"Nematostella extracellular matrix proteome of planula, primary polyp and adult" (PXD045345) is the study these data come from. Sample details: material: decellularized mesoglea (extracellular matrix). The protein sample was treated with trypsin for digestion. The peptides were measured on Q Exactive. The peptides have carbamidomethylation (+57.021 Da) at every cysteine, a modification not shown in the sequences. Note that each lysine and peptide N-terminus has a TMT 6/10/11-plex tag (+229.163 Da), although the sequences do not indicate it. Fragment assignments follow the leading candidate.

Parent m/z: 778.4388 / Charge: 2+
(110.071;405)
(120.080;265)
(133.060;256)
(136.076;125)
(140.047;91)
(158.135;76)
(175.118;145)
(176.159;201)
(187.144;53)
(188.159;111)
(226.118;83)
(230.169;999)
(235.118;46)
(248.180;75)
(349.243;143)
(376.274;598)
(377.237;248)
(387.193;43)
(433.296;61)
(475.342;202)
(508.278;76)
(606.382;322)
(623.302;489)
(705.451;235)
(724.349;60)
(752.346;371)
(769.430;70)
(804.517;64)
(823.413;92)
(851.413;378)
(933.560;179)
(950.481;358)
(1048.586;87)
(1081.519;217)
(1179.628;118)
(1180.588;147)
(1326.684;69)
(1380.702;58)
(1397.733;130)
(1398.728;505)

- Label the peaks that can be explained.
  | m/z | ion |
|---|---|
| 376.27 | y1 +K |
| 475.34 | y2 +V |
| 606.38 | y3 +M |
| 705.45 | y4 +V |
| 804.52 | y5 +V |
| 933.56 | y6 +E |
| 1048.59 | y7 +D |
| 1179.63 | y8 +M |
| 377.24 | b1 +F |
| 508.28 | b2 +M |
| 623.30 | b3 +D |
| 752.35 | b4 +E |
| 851.41 | b5 +V |
| 950.48 | b6 +V |
| 1081.52 | b7 +M |
| 1180.59 | b8 +V |
| 349.24 | a1 |
| 724.35 | a4 |
| 823.41 | a5 |
| 769.43 | prec-H2O²⁺ |
| 120.08 | F immonium |
| 230.17 | whole tag |

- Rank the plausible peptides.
  FMDEVVMVK (very likely)

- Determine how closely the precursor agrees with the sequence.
  The mass error is +4.8 ppm, as the calculated m/z is 778.4351.

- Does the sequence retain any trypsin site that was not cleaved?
  None present.

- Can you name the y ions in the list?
  y1, y2, y3, y4, y5, y6, y7 and y8.